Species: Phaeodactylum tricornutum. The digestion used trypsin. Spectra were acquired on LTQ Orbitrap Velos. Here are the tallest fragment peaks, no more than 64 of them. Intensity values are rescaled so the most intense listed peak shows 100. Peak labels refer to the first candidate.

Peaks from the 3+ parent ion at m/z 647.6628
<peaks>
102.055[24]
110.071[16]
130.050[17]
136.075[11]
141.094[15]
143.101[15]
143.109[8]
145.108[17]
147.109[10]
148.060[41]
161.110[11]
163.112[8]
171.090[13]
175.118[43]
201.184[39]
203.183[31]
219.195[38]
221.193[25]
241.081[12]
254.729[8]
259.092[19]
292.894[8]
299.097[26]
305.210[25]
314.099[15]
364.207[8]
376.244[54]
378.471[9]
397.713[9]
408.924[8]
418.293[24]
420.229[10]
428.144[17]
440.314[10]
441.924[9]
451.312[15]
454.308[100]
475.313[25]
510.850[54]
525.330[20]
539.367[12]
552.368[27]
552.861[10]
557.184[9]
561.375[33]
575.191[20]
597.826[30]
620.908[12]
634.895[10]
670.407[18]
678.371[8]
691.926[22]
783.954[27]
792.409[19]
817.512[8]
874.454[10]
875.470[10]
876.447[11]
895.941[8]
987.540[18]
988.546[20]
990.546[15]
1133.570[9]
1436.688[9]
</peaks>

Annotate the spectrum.
148.060 [y(1)]; 376.244 [b(1)]; 475.313 [b(2)]; 454.308 [b(3)^2+]; 510.850 [b(4)^2+]; 561.375 [b(5)^2+]; 691.926 [b(7)^2+]; 130.050 [y(1)-H2O]; 259.092 [y(2)-H2O]; 575.191 [y(5)-H3PO4]; 552.368 [b(5)-H2O^2+]; 552.861 [b(5)-NH3^2+]; 783.954 [b(9)-H3PO4^2+]; 102.055 [Imm-E]; 305.210 [intact tag]

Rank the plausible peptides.
1. [iTRAQ8plex]-AVK[iTRAQ8plex]ITFNS[Phospho]DEE (0.98)

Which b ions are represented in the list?
b1, b2, b3, b4, b5 and b7.